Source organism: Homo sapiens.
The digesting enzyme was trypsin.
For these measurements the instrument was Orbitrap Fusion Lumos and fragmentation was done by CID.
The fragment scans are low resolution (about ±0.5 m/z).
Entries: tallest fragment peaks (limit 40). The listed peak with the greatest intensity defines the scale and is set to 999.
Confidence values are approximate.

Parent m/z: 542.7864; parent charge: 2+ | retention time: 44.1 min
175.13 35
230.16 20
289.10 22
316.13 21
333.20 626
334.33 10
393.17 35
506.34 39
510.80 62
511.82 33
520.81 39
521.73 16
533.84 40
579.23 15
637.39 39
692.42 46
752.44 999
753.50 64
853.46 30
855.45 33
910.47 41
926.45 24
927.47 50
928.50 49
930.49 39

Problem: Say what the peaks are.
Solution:
y1 +R: 175.13
y3 +TG: 333.20
y5 +MD: 579.23
y6 +L: 692.42
b1 +[TMT6plex]-Y: 393.17
b2 +L: 506.34
b3 +M: 637.39
b4 +D: 752.44
b5 +T: 853.46
b6 +G: 910.47
y3-NH3: 316.13
precursor-H2O++: 533.84
b4 13C: 753.50

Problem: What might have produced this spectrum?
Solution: {"[TMT6plex]-YLMDTGR": "99%"}

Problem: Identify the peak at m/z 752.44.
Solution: m/z 752.44 represents b4, namely the first 4 residues (YLMD), charge 1+.

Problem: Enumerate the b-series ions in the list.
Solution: b1, b2, b3, b4, b5 and b6.

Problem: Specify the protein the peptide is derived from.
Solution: EH domain-binding protein 1 (EHBP1, Q8NDI1), residues 1101 to 1107.

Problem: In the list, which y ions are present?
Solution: y1, y3, y5 and y6.